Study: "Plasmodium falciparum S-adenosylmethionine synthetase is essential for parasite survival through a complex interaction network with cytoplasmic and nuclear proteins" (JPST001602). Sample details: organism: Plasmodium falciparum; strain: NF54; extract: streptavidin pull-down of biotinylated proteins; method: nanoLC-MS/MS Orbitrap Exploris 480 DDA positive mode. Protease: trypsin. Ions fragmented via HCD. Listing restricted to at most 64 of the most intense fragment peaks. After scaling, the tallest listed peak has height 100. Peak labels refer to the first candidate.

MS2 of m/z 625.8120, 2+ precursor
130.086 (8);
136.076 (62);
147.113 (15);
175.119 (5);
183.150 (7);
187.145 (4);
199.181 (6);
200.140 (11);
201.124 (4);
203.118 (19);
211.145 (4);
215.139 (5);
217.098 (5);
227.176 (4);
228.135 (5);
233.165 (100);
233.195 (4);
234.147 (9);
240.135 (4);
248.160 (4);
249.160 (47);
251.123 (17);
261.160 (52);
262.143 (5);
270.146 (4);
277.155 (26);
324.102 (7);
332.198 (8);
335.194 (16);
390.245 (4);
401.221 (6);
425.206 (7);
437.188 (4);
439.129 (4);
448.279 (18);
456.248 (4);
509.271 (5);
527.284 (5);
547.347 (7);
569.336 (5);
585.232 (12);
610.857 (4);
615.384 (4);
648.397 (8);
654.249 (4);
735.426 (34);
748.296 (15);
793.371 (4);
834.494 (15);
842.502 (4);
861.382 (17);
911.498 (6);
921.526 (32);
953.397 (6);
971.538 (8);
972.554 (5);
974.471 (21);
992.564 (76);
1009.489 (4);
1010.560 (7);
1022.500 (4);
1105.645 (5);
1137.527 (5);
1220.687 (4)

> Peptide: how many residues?
A total of 9 residues.

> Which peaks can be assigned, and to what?
136.076 -> immonium Y; 249.160 -> a2+; 277.155 -> b2+; 974.471 -> y7+; 861.382 -> y6+; 748.296 -> y5+; 147.113 -> y1+; 585.232 -> y4+; 130.086 -> y1-NH3+; 425.206 -> y3+; 1137.527 -> y8+; 262.143 -> y2+; 439.129 -> int. C[+57.0215]YD; 437.188 -> int. LYC[+57.0215]; 390.245 -> b3+

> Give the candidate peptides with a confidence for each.
LYLLYC[+57.0215]YDK - 99%

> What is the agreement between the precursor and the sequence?
The calculated m/z equals 625.8099; accordingly, the error equals +3.3 ppm.

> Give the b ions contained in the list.
b2 and b3.

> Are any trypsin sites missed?
Missed sites: 0.

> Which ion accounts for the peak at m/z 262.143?
The ion observed at m/z 262.143 is y2+. It represents the last 2 residues (DK), charge 1+.